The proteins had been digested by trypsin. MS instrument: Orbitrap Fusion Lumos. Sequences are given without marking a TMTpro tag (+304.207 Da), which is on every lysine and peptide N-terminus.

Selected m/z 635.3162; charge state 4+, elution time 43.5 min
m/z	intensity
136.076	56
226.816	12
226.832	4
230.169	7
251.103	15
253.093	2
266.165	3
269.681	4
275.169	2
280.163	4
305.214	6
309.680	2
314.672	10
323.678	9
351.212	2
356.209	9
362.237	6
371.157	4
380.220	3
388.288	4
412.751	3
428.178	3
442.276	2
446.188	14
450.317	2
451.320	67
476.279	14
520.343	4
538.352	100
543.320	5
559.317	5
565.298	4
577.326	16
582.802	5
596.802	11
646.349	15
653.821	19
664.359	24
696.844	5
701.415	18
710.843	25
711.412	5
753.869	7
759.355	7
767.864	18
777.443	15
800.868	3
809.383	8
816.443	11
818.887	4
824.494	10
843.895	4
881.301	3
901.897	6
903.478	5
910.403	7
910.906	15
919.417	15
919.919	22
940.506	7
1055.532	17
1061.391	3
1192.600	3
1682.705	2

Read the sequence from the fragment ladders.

The precursor sits at m/z 635.3162 with charge 4+, so the neutral mass is 2537.236 Da.

y fragments, read from the C-terminus, starting with one water and one proton (19.018):
y1 451.320: +432.302 = K(+304.21)
y2 538.352: +87.032 = S
y3 701.415: +163.063 = Y
y4 816.443: +115.028 = D
y5 903.478: +87.035 = S
What remains between the final y ion and the whole peptide (MH+)? 1634.76 = an unassigned stretch

Reading from the N-terminal end, the b series starts at a proton (1.007):
b1 362.237: +361.230 = G with the terminal +304.21
b2 476.279: +114.042 = N
b3 577.326: +101.047 = T
b4 664.359: +87.033 = S
b5 777.443: +113.084 = L/I
b6 940.506: +163.063 = Y
b7 1055.532: +115.026 = D
b8 1192.600: +137.068 = H

The complement of y 903.478 lies 443.17 from b 1192.600: an unassigned stretch

Result: GNTSLYDH<443.17>SDYSK, incomplete where a mass is shown. I and L are not distinguished.

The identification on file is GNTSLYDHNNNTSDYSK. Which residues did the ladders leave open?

443.17 Da is NNNT, whose residues add up to 443.176.
Peptide mass: 2537.228 Da (calculated).

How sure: 99%
Annotated peaks: {"y1+": 451.320, "y2+": 538.352, "y2++": 269.681, "y3+": 701.415, "y3++": 351.212, "y4+": 816.443, "y5+": 903.478, "b1+": 362.237, "b2+": 476.279, "b3+": 577.326, "b4+": 664.359, "b5+": 777.443, "b6+": 940.506, "b7+": 1055.532, "b8+": 1192.600, "b8++": 596.802, "b9++": 653.821, "b10++": 710.843, "b11++": 767.864, "b14++": 919.417, "y2-H2O+": 520.343, "b3-H2O+": 559.317, "b4-H2O+": 646.349, "b11-NH3++": 759.355, "b12-H2O++": 809.383, "b14-NH3++": 910.906, "internal YS": 251.103, "internal DH": 253.093, "immonium Y": 136.076, "tag ion": 305.214, "b14++ isotope": 919.919}